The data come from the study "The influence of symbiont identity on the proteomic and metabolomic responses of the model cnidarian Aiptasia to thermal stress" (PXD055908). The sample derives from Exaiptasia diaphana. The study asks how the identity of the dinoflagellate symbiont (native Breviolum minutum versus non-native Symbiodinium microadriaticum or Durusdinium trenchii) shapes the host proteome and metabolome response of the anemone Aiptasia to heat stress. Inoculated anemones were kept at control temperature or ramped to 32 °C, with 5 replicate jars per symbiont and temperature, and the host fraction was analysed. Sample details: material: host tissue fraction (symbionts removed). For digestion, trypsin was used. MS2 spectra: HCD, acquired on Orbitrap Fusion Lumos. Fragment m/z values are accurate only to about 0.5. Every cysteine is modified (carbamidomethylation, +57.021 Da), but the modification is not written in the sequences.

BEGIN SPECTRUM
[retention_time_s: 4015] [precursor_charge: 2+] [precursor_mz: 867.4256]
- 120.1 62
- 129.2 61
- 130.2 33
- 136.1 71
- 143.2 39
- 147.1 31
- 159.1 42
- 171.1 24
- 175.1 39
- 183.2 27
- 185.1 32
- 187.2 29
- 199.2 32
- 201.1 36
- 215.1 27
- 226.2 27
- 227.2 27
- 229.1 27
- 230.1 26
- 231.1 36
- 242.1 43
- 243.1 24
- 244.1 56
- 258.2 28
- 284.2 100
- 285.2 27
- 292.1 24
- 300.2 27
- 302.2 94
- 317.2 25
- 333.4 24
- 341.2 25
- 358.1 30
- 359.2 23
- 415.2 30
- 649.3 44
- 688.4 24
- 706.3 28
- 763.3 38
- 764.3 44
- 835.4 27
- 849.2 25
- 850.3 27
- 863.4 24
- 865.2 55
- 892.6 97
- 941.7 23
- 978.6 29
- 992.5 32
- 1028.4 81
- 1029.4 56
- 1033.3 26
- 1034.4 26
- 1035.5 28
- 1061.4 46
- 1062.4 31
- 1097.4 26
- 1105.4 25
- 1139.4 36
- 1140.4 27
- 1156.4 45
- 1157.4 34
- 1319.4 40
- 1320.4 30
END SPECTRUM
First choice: TSILYQYTDGSFNPK (99%)
Modifications: none
Calculated monoisotopic mass: 1732.8308 Da
Intensity explained: 40%
Source protein: small monomeric GTPase (A0A913X580)
Protein positions: 25-39
Protein's organism: Exaiptasia diaphana
Precursor neutral mass: 1732.837 Da
Residues whose order the peaks leave open: T1-I3, G10-F12
Annotated peaks:
120.1 Imm-F
136.1 Imm-Y
147.1 y1
171.1 b2-H2O
226.2 y2-H2O
227.2 y2-NH3
244.1 y2
302.2 b3
341.2 y3-NH3
358.1 y3
415.2 b4
649.3 y6
688.4 b6-H2O
706.3 b6
764.3 y7
865.2 y8
1028.4 y9
1029.4 y9 iso1
1156.4 y10
1157.4 y10 iso1
1319.4 y11
1320.4 y11 iso1